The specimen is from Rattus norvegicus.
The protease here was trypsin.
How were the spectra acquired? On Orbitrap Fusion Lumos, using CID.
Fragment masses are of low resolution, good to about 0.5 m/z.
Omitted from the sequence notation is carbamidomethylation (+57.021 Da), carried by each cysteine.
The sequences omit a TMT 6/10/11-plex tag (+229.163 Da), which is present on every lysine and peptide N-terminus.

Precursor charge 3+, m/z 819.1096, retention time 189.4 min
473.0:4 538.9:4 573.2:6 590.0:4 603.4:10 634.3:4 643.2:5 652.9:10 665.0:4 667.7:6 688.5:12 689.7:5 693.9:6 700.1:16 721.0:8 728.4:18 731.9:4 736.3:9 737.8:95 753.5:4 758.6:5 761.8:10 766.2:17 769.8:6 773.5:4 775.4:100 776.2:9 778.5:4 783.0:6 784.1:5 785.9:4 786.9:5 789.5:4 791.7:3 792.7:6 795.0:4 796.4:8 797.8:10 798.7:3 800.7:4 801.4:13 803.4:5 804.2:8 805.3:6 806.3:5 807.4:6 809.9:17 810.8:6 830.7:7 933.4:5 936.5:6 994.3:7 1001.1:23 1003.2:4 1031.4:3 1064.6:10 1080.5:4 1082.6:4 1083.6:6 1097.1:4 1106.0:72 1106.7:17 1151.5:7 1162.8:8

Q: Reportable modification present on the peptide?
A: Negative.

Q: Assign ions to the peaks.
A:
796.4	y7
933.4	y8 +H
1080.5	y9 +F
1151.5	y10 +A
804.2	y14^2
634.3	b4
603.4	b10^2
652.9	b11^2 +V
688.5	b12^2 +A
761.8	b13^2 +F
936.5	b16^2 +HPD
1001.1	b17^2 +E
700.1	b18^3 +P
1106.0	b19^2 +I
737.8	b19^3
1162.8	b20^2 +I
775.4	b20^3
778.5	y7-18

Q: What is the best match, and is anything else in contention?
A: LPGHAGSINEVAFHPDEPIIL (0.99)

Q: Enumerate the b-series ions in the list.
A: b4, b10, b11, b12, b13, b16, b17, b18, b19 and b20.

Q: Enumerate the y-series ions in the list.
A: y7, y8, y9, y10 and y14.

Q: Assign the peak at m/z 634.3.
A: Ion b4 is the peak at m/z 634.3: the first 4 residues (LPGH), charge 1+.